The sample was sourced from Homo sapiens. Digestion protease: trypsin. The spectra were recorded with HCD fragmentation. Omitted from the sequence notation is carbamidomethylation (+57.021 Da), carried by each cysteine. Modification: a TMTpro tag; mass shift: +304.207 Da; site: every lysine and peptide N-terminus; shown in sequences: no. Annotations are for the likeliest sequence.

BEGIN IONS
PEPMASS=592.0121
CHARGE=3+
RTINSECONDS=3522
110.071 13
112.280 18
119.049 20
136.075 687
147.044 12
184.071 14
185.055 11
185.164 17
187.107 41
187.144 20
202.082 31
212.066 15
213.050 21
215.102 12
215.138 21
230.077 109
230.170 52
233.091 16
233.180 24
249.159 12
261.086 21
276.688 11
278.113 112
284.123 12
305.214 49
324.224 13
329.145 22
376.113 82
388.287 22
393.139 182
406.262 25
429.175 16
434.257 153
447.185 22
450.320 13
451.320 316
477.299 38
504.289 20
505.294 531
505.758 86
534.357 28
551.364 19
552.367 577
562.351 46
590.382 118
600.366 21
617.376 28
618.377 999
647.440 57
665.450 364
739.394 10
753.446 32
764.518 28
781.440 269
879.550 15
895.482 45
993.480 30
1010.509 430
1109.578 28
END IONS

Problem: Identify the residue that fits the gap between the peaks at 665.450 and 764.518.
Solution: The distance between the peaks is 99.068, which fits the residue mass of valine (V), 99.068.

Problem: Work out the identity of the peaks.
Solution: Imm-Y = 136.075, DV-28 internal = 187.107, LT-28 internal = 187.144, ND-28 internal = 202.082, DV internal = 215.102, LT internal = 215.138, ND internal = 230.077, y_2^2+ = 276.688, YN internal = 278.113, intact tag = 305.214, y_3-18^2+ = 324.224, NDV internal = 329.145, YND internal = 393.139, a_1 = 406.262, b_1 = 434.257, y_1 = 451.320, a_2 = 477.299, b_2 = 505.294, y_2-18 = 534.357, y_2 = 552.367, a_3 = 590.382, b_3-18 = 600.366, b_3 = 618.377, y_3-18 = 647.440, y_3 = 665.450, a_4 = 753.446, y_4 = 764.518, b_4 = 781.440, y_5 = 879.550, b_5 = 895.482, b_6-17 = 993.480, b_6 = 1010.509, b_7 = 1109.578

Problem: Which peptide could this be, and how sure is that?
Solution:
1. EAIYNDVLTK [high, 99%]